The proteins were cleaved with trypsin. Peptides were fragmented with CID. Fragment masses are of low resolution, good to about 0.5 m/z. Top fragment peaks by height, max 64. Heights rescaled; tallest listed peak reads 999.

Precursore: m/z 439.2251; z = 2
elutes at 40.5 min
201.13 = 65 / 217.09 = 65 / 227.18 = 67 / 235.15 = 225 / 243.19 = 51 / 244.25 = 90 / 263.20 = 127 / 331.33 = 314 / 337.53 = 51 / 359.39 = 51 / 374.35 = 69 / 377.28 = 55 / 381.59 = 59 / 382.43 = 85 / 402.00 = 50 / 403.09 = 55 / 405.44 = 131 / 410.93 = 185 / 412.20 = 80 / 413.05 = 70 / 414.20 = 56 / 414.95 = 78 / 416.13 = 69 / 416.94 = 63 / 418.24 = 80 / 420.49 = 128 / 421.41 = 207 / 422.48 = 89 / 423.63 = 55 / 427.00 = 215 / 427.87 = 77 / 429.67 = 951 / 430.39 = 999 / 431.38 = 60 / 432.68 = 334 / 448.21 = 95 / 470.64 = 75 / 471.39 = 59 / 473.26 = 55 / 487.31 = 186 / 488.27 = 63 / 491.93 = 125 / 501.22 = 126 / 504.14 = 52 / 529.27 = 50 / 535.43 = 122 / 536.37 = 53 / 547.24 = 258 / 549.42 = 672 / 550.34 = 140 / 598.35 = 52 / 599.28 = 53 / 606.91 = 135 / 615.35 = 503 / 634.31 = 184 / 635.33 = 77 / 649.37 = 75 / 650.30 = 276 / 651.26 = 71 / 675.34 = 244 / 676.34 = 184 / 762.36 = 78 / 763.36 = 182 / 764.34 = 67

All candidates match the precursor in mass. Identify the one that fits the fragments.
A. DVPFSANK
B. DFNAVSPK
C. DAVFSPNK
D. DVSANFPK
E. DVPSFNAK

Best fit: B
b and y ions matched to peaks: 2 for A, 12 for B, 2 for C, 5 for D and 2 for E.

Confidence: 0.99
Fragment ions: 227.18 is y(2)-NH3, 235.15 is a(2), 244.25 is y(2), 263.20 is b(2), 331.33 is y(3), 377.28 is b(3), 412.20 is y(4)-H2O, 448.21 is b(4), 501.22 is y(5), 529.27 is b(5)-H2O, 547.24 is b(5), 598.35 is y(6)-NH3, 615.35 is y(6), 634.31 is b(6), 635.33 is b(6) M+1, 762.36 is y(7)